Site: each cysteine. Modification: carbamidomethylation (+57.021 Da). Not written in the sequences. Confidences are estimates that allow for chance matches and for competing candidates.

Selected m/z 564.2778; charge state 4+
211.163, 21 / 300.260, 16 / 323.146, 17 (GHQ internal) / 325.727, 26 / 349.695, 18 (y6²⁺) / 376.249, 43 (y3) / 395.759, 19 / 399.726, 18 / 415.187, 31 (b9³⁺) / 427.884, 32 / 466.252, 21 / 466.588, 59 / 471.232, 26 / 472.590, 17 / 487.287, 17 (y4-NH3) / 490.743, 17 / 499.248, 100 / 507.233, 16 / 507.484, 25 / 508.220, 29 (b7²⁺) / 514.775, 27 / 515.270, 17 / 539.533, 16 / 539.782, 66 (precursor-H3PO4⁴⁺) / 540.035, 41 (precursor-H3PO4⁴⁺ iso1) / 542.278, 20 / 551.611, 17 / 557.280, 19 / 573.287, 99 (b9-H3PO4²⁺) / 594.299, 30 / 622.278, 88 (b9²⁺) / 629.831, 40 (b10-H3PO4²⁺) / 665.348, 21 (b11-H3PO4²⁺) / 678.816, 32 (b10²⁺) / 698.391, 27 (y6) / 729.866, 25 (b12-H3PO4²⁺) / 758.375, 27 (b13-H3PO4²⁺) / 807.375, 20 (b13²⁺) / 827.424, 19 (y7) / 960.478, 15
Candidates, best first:
1. R(+6)R(+6)PS(ph)HCELDLAEGHQPQK(+4) 0.90
Modified residues: a heavy SILAC label on R1, a heavy SILAC label on R2, phosphorylation on S4 and a SILAC label on K18; Calculated mass: 2253.0815 Da; Matched intensity: 53%; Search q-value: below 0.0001; Protein match: Protein lyl-1 (LYL1, P12980); Position in protein: 131-148; Species: Homo sapiens

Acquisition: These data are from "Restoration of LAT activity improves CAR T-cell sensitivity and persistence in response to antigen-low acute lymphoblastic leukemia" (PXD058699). The biological material was derived from Homo sapiens. Cleaved with trypsin. Precursors were fragmented using HCD; instrument: Q Exactive HF-X.